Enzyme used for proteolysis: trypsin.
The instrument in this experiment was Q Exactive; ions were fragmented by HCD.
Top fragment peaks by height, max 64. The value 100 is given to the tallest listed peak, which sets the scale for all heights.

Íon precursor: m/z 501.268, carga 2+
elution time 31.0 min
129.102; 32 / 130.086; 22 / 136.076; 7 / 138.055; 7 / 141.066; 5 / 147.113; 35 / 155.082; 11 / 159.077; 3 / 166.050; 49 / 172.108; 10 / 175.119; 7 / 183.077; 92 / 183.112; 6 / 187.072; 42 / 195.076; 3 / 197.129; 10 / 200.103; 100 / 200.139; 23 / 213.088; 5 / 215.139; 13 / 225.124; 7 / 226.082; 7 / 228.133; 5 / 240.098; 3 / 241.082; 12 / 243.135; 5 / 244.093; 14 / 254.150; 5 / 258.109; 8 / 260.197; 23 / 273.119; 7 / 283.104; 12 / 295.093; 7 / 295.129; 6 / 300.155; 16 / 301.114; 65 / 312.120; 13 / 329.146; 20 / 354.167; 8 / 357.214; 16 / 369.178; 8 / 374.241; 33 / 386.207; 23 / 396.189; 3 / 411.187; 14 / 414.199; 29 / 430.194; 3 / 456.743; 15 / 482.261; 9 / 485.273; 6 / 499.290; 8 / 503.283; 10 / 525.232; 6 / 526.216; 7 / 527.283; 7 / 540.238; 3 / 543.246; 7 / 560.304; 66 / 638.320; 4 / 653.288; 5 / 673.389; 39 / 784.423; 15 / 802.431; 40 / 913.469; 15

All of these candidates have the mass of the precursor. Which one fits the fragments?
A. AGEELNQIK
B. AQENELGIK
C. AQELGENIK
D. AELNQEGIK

Choice C (AQELGENIK). Totals of matched b and y ions: 3 for A, 6 for B, 9 for C and 2 for D.

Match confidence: 99%
Peak identities: b2+ = 200.103, b2-NH3+ = 183.077, y5+ = 560.304, internal GEN = 301.114, internal GE = 187.072, y7+ = 802.431, y6+ = 673.389, y1+ = 147.113, y3+ = 374.241, y1-H2O+ = 129.102, internal LGEN = 414.199, internal NI-CO = 200.139, y2+ = 260.197, y1-NH3+ = 130.086, b3+ = 329.146, y3-NH3+ = 357.214, internal ELG = 300.155, y8-H2O++ = 456.743, y7-H2O+ = 784.423, y8-NH3+ = 913.469, internal EN = 244.093, b3-NH3+ = 312.120, internal EL-CO = 215.139, internal GEN-H2O = 283.104, y4+ = 503.283, a2+ = 172.108, internal QE = 258.109, internal EL-H2O = 225.124, internal EN-H2O = 226.082, y4-H2O+ = 485.273, internal EL = 243.135, internal NI = 228.133, internal QE-H2O = 240.098, internal GE-CO = 159.077